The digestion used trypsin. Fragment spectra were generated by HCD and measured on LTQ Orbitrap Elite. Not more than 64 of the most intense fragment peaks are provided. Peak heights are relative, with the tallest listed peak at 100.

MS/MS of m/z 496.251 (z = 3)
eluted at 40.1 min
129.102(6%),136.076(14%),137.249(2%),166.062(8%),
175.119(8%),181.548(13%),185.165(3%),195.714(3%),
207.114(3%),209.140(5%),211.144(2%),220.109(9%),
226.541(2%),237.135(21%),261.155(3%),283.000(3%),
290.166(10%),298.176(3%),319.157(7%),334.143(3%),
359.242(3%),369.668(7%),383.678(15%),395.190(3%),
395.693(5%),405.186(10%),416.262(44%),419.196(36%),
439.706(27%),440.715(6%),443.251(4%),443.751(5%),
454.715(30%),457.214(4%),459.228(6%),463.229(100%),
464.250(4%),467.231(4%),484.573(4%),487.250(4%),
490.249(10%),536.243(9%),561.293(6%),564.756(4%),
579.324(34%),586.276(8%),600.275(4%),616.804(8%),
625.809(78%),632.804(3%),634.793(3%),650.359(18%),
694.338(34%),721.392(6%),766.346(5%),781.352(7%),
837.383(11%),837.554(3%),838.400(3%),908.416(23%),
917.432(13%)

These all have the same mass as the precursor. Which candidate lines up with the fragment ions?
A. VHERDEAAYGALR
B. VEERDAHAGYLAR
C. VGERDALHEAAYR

A = VHERDEAAYGALR.

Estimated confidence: 99%
Assigned peaks:
y1+ +R	175.12
y3+ +AL	359.24
y4+ +G	416.26
y5+ +Y	579.32
y5++	290.17
y6+ +A	650.36
y7+ +A	721.39
y10++ +RDE	561.29
y11++ +E	625.81
y12++ +H	694.34
y12+++	463.23
b2+ +VH	237.14
b5++ +ERD	319.16
b6+ +E	766.35
b6++	383.68
b7+ +A	837.38
b7++	419.20
b8+ +A	908.42
b8++	454.72
b9++ +Y	536.24
b10++ +G	564.76
b11++ +A	600.28
y11-H2O++	616.80
a2+	209.14
p-H2O+++	490.25
imm. Y	136.08